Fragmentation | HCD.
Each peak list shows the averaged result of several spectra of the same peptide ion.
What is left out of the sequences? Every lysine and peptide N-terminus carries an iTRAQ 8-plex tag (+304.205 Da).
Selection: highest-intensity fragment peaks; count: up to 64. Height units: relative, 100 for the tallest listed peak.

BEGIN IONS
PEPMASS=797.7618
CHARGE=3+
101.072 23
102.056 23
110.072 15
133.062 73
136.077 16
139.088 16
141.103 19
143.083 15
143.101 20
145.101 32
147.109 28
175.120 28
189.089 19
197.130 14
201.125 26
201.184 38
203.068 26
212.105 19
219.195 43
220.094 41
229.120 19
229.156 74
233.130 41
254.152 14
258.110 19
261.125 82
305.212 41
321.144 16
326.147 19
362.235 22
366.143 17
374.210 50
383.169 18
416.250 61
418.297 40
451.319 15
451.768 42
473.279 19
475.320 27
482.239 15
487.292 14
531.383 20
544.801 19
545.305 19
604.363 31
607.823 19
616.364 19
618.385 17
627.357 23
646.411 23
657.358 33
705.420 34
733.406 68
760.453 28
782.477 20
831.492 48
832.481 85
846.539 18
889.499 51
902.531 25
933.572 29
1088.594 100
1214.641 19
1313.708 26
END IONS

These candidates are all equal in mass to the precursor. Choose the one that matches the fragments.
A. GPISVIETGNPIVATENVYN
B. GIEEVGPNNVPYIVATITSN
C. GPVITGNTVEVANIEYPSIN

Answer: B (GIEEVGPNNVPYIVATITSN).

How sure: high, 99%
Annotated peaks:
ion	m/z
y1	133.06
y2	220.09
y3	321.14
b1	362.24
b2	475.32
b3	604.36
b4	733.41
b5	832.48
b6	889.50
b9	1214.64
b10	1313.71
y2-17	203.07
a4	705.42
int(VGP)	254.15
int(PNN)	326.15
int(PYI)	374.21
int(GPNN)	383.17
int(VPYI)	473.28
immonium E	102.06
immonium Y	136.08
intact tag	305.21